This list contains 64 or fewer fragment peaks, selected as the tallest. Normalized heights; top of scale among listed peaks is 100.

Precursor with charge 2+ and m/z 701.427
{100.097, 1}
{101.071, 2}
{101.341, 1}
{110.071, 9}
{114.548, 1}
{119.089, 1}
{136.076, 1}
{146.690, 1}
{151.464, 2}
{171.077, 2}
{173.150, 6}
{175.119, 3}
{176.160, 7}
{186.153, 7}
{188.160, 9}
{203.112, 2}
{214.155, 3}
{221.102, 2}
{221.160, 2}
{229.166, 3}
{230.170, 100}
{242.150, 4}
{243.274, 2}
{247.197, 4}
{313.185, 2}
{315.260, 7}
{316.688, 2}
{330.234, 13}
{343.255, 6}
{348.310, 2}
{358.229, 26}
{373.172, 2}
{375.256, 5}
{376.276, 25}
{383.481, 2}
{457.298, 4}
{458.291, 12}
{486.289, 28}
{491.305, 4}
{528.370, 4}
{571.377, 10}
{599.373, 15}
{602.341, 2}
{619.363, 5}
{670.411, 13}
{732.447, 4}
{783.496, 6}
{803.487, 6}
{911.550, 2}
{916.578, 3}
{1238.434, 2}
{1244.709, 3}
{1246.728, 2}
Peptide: (tmt)-QQIALQDK(tmt)
Chance of being right: 0.99
Close rivals: none close
Modified residues: a TMT 6/10/11-plex tag on the N-terminus and a TMT 6/10/11-plex tag on K8; Formula: C56[13C]8H110N14[15N]2O18; Calculated mass: 1400.8393 Da; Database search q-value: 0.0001; Source protein: UV radiation resistance-associated gene protein (UVRAG, Q9P2Y5); Precursor neutral mass: 1400.839 Da
Assigned peaks: 101.071 imm Q | 214.155 QI-CO internal | 230.170 whole tag | 242.150 QI internal | 330.234 a_1 | 358.229 b_1 | 376.276 y_1 | 458.291 a_2 | 486.289 b_2 | 491.305 y_2 | 571.377 a_3 | 599.373 b_3 | 602.341 y_3-NH3 | 619.363 y_3 | 670.411 b_4 | 732.447 y_4 | 783.496 b_5 | 803.487 y_5 | 911.550 b_6

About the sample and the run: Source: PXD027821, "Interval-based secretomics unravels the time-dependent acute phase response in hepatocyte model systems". The analysed material came from Homo sapiens. Experimental condition: material: secretome (cell culture supernatant). Digestion enzyme: trypsin. Measurements were performed with Q Exactive as the instrument.